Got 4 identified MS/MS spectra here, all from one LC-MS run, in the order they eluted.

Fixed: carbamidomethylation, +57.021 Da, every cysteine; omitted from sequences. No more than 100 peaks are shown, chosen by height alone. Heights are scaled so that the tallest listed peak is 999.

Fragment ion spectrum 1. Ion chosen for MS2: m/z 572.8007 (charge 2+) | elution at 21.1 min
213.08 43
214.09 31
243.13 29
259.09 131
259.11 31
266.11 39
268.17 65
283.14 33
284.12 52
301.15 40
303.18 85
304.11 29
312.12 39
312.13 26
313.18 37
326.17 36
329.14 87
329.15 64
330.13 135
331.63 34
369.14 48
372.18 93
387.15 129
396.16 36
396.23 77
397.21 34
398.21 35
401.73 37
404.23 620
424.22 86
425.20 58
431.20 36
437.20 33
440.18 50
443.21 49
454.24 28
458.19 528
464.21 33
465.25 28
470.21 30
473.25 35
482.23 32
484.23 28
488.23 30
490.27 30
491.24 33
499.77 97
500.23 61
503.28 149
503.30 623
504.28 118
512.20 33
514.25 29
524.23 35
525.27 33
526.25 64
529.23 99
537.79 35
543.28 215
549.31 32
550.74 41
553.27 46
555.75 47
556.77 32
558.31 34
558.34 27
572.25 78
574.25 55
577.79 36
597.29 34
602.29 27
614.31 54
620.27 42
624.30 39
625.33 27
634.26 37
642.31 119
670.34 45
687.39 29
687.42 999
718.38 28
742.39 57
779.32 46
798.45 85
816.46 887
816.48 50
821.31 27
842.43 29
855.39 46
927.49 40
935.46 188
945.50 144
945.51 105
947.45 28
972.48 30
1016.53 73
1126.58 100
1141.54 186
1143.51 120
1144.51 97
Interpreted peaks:
  303.18 y3 +GAR
  404.23 y4 +T
  503.30 y5 +V
  687.42 y7 +IA
  816.46 y8 +E
  945.50 y9 +E
  473.25 y9^2+
  1016.53 y10 +A
  329.15 b4
  458.19 b5 +E
  642.31 b7 +IA
  842.43 b9 +VT
  798.45 y8-18
  927.49 y9-18
  499.77 y10-18^2+
  440.18 b5-18
  553.27 b6-18
  624.30 b7-18
  301.15 a4
  614.31 a7
  259.09 internal-EE
  330.13 internal-AEE
  372.18 internal-EEI
  387.15 internal-GAEE
  443.21 internal-AEEI
Candidates, best first:
  AGAEEIAVTGAR - 99%

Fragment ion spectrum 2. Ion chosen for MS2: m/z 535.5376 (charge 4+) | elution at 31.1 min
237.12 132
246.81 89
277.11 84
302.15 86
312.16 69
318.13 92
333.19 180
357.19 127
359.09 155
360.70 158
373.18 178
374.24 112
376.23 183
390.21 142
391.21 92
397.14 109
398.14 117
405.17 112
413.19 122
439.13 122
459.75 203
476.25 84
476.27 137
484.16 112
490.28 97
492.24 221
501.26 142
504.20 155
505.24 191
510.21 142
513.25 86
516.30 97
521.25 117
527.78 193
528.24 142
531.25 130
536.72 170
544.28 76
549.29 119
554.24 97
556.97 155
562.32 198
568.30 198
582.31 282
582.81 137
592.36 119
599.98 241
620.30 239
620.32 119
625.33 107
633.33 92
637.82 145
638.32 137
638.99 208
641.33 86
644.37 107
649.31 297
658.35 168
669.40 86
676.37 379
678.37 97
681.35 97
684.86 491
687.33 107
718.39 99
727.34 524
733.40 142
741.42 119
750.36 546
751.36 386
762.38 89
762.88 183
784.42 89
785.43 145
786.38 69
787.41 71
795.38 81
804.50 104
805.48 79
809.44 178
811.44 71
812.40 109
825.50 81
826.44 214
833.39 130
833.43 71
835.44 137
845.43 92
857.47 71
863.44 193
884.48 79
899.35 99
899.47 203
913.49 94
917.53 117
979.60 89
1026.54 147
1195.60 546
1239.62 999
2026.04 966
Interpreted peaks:
  333.19 y3 +ASR
  390.21 y4 +G
  649.31 y6 +CV
  750.36 y7 +T
  863.44 y8 +L
  1239.62 y12
  620.32 y12^2+
  784.42 y15^2+ +SLK
  556.97 y16^3+ +T
  899.47 y17^2+ +E
  599.98 y17^3+
  2026.04 y19 +LD
  373.18 y4-17
  845.43 y8-18
  492.24 y9-17^2+
  826.44 y16-17^2+
  641.33 b6-18
  490.28 b9-18^2+
  751.36 y7 M+1
Candidates, best first:
  ILDETSLKPAAHLTCVGASR - 99%

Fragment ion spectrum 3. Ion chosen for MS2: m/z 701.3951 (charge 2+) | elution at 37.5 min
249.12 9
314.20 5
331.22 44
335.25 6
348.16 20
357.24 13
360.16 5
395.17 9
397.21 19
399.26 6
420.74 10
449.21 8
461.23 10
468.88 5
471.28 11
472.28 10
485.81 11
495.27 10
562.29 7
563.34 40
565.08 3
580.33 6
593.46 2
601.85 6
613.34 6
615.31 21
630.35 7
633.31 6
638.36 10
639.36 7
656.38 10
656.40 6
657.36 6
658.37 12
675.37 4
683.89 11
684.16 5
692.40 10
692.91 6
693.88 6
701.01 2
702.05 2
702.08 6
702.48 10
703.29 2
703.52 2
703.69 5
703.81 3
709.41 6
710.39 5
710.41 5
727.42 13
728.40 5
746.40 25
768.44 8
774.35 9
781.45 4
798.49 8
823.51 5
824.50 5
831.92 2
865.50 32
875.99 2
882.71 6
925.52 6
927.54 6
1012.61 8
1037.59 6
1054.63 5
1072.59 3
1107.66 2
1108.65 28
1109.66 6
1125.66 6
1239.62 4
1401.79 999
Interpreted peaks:
  331.22 y2 +RR
  656.38 y5 +PID
  727.42 y6 +A
  471.28 y8^2+ +TL
  1054.63 y9 +L
  1125.66 y10 +A
  563.34 y10^2+
  348.16 b3 +FEA
  461.23 b4 +L
  562.29 b5 +T
  675.37 b6 +L
  746.40 b7 +A
  314.20 y2-17
  709.41 y6-18
  710.39 y6-17
  1107.66 y10-18
  1108.65 y10-17
  657.36 b6-18
  728.40 b7-18
  249.12 a2
  692.40 parent-18^2+
  1401.79 parent
  710.41 y6-18 M+1
Candidates, best first:
  FEALTLAPIDRR - 90%

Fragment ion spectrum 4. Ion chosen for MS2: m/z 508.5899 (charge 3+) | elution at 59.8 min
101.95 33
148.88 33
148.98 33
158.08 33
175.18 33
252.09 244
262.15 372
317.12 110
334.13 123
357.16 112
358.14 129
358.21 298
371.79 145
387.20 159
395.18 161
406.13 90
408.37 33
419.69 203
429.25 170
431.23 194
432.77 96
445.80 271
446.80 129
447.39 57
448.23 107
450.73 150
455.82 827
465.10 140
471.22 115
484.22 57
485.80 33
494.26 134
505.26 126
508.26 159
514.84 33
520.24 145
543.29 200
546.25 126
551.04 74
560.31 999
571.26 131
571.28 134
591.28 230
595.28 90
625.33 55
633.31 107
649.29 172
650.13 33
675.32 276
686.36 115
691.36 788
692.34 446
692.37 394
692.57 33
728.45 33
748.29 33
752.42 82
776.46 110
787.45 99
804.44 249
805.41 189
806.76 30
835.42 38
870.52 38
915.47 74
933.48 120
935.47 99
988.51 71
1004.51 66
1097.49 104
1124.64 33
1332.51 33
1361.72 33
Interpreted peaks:
  262.15 y2 +SR
  560.31 y5 +NAI
  691.36 y6 +M
  804.44 y7 +L
  933.48 y8 +E
  1004.51 y9 +A
  520.24 b5
  591.28 b6 +A
  358.21 y3-17
  429.25 y4-17
  543.29 y5-17
  915.47 y8-18
  692.37 y6 M+1
Candidates, best first:
  SEGFVAELMNAISR - 90%

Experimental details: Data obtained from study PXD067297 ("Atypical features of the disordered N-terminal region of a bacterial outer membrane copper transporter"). Sample origin: Caulobacter vibrioides NA1000. The protein sample was treated with trypsin for digestion. The mass spectrometer used for acquisition was timsTOF Pro.